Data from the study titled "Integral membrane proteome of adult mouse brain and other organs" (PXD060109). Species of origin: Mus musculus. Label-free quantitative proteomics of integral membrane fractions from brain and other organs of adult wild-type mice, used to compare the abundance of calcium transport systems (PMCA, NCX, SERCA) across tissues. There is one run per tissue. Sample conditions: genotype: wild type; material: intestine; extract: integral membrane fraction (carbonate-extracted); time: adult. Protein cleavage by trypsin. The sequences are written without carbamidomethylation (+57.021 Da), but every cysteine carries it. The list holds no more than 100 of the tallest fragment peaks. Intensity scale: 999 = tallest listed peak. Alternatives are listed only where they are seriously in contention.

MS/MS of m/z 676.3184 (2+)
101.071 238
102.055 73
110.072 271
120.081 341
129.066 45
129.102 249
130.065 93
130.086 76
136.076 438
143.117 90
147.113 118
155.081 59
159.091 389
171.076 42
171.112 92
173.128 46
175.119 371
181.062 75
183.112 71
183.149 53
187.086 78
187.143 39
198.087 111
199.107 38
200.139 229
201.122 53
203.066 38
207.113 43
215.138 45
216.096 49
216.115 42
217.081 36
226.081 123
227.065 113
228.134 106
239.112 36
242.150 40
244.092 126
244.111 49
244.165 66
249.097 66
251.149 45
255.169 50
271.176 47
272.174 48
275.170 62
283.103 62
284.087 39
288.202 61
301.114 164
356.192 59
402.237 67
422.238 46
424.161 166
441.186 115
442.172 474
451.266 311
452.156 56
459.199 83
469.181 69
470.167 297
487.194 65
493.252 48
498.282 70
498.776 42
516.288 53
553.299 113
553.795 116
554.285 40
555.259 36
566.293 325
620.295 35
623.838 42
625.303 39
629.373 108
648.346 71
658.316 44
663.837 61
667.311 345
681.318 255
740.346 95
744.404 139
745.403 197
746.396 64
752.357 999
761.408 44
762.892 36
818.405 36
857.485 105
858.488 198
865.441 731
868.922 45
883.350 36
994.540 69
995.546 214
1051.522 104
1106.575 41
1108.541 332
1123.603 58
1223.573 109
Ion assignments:
101.071  a1
136.076  Y immonium
159.091  W immonium
175.119  y1
216.096  a2
226.081  b2-H2O
227.065  b2-NH3
244.092  b2
271.176  y2-NH3
283.103  b3-H2O
284.087  b3-NH3
288.202  y2
301.114  b3
451.266  y3
459.199  a4
469.181  b4-H2O
470.167  b4-NH3
487.194  b4
566.293  y4
667.311  precursor-H2O++
681.318  y5
752.357  y6
865.441  y7
883.350  b8-H2O
1051.522  y8
1108.541  y9
1223.573  y10
Assignment: QDGWIADDYLR 99%
Elemental formula: C60H86N16O20
Monoisotopic mass: 1350.6204 Da
Matched intensity: 50%
Cleavages seen: 10 of 10
Organism: Mus musculus
Apparently also in the isolation window: INQHLDTKQPR, 2+, precursor 675.37. Ions: b2 228.134, y2 272.174, b3 356.192, b4 493.252, y5 629.373, y6 744.404, y7 857.485, y8 994.540